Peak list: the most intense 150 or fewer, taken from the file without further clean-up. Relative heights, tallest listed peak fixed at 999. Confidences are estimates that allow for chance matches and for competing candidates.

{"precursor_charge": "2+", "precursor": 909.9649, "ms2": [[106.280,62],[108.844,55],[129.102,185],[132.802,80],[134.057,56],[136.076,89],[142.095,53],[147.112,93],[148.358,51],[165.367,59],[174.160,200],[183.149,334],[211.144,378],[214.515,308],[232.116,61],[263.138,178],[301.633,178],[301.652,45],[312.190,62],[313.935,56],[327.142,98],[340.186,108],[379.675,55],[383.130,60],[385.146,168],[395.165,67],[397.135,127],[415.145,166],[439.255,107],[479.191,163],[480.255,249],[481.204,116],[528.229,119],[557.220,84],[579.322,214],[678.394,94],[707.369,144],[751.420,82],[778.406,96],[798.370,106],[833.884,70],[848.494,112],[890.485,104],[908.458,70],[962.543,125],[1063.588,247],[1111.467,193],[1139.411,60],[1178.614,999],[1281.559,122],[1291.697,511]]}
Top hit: DDSPIIDTNGIVVFGTR
Estimated probability: 0.99
Formula: C79H127N21O28
Theoretical neutral mass: 1817.9159 Da
Precursor mass error: -0.4 ppm
Share of listed intensity explained: 51%
Neutral mass: 1817.915 Da
Matched peaks: y4+ 480.26, y5+ 579.32, y6+ 678.39, y8+ 848.49, y9+ 962.54, y10+ 1063.59, y11+ 1178.61, y12+ 1291.70, y14++ 751.42, b4+ 415.15, b5+ 528.23, b4-H2O+ 397.14, int(PI-CO) 183.15, int(PI) 211.14, int(PIID) 439.26

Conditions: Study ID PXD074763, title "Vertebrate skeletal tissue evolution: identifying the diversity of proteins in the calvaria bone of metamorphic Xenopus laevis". Origin (species): Xenopus laevis. The peptides come from proteins digested with trypsin. Note that the instrument was Q Exactive HF-X. Fragment peaks have been charge-reduced to 1+ wherever their charge could be determined.